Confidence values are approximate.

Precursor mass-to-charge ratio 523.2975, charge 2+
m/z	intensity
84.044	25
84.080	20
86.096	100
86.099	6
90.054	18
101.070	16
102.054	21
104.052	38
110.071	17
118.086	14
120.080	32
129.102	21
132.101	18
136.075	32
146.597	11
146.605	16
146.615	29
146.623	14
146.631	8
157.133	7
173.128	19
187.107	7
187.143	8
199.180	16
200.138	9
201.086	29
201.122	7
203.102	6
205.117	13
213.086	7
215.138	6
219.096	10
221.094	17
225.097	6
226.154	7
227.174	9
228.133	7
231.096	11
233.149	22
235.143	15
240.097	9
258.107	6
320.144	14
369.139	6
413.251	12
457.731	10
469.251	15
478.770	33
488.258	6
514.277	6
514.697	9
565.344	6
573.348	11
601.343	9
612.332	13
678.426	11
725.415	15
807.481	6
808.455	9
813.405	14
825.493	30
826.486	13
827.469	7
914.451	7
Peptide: KLHSVLFMA
Probability correct: 99%
Other possibilities: none in contention
Modified residues: none
Precursor error: +1.4 ppm
Matched intensity: 35%
Backbone bonds with an ion: 4 of 8
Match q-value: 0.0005
Protein match: Conserved oligomeric Golgi complex subunit 1 (COG1, Q8WTW3)
Position in protein: 607-615
Observed mass: 1044.580 Da
Fragment ions:
y1	90.05
y2	221.09
b5	565.34
b6	678.43
b7	825.49
b7^2+	413.25
b8^2+	478.77
b7-H2O	807.48
imm(K-NH3)	84.08
imm(L/I)	86.10
imm(M)	104.05
imm(H)	110.07
imm(F)	120.08

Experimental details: Taxon: Homo sapiens. Take into account that no protease digestion was applied to these peptides. Spectra were acquired by HCD fragmentation; the instrument was Orbitrap Fusion.